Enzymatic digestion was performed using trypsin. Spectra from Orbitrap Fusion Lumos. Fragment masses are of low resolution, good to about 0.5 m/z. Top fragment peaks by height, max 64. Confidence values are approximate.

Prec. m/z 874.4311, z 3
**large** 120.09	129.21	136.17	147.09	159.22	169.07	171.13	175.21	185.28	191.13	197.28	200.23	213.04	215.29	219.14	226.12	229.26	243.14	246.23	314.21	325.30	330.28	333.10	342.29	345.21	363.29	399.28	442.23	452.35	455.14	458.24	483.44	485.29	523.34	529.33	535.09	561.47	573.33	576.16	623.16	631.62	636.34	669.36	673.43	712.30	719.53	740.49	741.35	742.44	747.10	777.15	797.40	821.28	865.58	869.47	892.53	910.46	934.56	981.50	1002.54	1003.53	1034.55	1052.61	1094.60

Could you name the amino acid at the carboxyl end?
Lysine, written K.

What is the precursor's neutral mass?
Subtract 1.00728 from the m/z and multiply the result by 3: 2620.271 Da.

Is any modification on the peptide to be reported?
Yes. Modification list: oxidation on M1, oxidation on M4 and carbamidomethylation on C5.

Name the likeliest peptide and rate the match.
M[+15.9949]ANM[+15.9949]C[+57.0215]VVSGFAVNGVAALHSDLVVK
Match confidence: firm, 99%

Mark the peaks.
120.09 imm. F
147.09 y1
191.13 a2
219.14 b2
246.23 y2
333.10 b3
345.21 y3
399.28 y7^2
458.24 y4
573.33 y5
747.10 y15^2
797.40 y7
821.28 b16^2 or b7-NH3
892.53 y18^2
910.46 y8
981.50 y9
1052.61 y10

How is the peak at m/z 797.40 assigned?
m/z 797.40 represents y7, namely the last 7 residues (HSDLVVK), charge 1+.